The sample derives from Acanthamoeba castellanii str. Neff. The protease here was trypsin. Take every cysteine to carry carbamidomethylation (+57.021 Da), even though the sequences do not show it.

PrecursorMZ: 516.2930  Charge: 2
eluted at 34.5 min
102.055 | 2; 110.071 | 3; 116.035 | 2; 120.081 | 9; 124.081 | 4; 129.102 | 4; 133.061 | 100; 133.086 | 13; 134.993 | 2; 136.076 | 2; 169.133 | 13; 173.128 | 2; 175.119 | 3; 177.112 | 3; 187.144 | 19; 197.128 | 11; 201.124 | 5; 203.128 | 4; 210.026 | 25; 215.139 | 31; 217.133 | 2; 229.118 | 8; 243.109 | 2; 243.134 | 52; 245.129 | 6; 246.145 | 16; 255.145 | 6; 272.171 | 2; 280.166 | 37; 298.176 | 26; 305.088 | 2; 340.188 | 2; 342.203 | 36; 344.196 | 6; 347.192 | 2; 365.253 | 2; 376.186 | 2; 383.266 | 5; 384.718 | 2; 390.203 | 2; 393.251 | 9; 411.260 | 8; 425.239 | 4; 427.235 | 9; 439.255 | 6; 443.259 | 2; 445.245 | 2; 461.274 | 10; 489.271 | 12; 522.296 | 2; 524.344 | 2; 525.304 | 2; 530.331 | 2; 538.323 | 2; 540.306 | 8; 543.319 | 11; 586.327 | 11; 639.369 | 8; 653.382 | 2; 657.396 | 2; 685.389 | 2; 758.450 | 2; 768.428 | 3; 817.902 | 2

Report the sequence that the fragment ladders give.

A neutral mass of 1030.571 Da follows from the precursor at m/z 516.2930 with charge 2+.

y ions: C-terminus first, starting mass water plus a proton (19.018):
y1 133.061: +114.043 = N
y2 246.145: +113.084 = L/I
y3 347.192: +101.047 = T
y5 543.319: +196.127 = a mass that would fit P + V
End of the y ladder to MH+: 488.26 = residues left unassigned

b series, read from the N-terminus, starting from a proton (1.007):
b2 243.134: +242.127 = a mass that would fit E + L/I, or K + N
b3 342.203: +99.069 = V
b4 489.271: +147.068 = F
b5 586.327: +97.056 = P
b6 685.389: +99.062 = V
Step from the last b ion to MH+ less water: 328.18 = residues left unassigned

Combined: [242.127 Da]VFPVTLN. These steps give only the mass of each gap. Read L as L or I.

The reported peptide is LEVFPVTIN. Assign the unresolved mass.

LE accounts for the 242.127 gap (calc. 242.127).
The whole peptide comes to 1030.570 Da, against 1030.571 measured.

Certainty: 99%
Annotation:
- 133.061: y1
- 246.145: y2
- 347.192: y3
- 543.319: y5
- 243.134: b2
- 342.203: b3
- 489.271: b4
- 586.327: b5
- 685.389: b6
- 116.035: y1-NH3
- 229.118: y2-NH3
- 525.304: y5-H2O
- 768.428: b7-H2O
- 215.139: a2
- 461.274: a4
- 657.396: a6
- 169.133: int(PV-CO)
- 173.128: int(VT-CO)
- 197.128: int(PV)
- 201.124: int(VT)
- 217.133: int(FP-CO)
- 245.129: int(FP)
- 280.166: int(PVT-H2O)
- 298.176: int(PVT)
- 344.196: int(VFP)
- 376.186: int(EVF)
- 411.260: int(PVTI)
- 445.245: int(FPVT)
- 102.055: immonium E
- 120.081: immonium F